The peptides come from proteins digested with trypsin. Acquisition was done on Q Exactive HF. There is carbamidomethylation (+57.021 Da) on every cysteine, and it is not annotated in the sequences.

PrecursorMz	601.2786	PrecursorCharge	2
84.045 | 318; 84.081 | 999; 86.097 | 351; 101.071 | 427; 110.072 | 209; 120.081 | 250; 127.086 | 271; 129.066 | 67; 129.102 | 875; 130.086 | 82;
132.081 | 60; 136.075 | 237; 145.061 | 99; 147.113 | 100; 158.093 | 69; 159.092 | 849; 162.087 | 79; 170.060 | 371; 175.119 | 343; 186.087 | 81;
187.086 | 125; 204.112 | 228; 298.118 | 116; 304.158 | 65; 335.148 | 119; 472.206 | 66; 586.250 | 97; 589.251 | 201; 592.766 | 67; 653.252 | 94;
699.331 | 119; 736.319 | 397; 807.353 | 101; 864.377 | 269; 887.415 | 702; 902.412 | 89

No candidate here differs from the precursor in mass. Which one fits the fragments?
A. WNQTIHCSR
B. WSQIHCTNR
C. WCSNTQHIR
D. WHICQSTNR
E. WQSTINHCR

Option E. The matched b and y ions number 1 for A, 1 for B, 1 for C, 1 for D and 6 for E.

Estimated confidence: 99%
Fragment annotation:
mz,ion
84.045,imm. Q-17
86.097,imm. L/I
101.071,imm. Q
110.072,imm. H
158.093,y1-17
159.092,imm. W
175.119,y1
298.118,b2-17
335.148,y2
472.206,y3
586.250,y4
592.766,p-17(2+)
699.331,y5
887.415,y7